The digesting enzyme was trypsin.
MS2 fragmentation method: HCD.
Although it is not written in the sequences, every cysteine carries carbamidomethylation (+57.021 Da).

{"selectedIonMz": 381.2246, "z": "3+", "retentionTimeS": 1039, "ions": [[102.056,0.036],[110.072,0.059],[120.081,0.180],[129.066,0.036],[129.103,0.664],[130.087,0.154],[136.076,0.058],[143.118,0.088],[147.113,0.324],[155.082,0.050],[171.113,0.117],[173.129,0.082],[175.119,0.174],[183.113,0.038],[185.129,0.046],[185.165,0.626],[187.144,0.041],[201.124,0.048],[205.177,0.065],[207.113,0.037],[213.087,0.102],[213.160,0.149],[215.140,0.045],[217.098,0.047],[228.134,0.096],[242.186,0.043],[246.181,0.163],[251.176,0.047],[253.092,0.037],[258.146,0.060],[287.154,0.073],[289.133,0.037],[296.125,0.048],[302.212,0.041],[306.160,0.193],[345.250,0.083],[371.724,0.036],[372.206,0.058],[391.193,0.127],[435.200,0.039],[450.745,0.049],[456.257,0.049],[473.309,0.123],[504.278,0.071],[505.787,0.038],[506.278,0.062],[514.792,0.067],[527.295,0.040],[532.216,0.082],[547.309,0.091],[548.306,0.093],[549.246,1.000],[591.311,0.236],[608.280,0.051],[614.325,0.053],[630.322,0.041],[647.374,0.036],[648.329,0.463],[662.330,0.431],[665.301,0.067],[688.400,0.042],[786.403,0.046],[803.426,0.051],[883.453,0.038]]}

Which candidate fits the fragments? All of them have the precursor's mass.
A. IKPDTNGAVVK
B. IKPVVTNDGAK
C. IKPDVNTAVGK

The answer is A, IKPDTNGAVVK. The matched b and y ions number 10 for A, 5 for B and 6 for C.

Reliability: 99%
Marked peaks:
147.113,y1
246.181,y2
345.250,y3
173.129,y3++
473.309,y5
688.400,y7
803.426,y8
450.745,y9++
514.792,y10++
242.186,b2
129.103,y1-H2O
130.087,y1-NH3
786.403,y8-NH3
883.453,y9-NH3
505.787,y10-H2O++
506.278,y10-NH3++
Likely also present: LGSLSER (2+), giving b2 171.113, y1 175.119, b3 258.146, y3 391.193, y4 504.278, y5 591.311, y6 648.329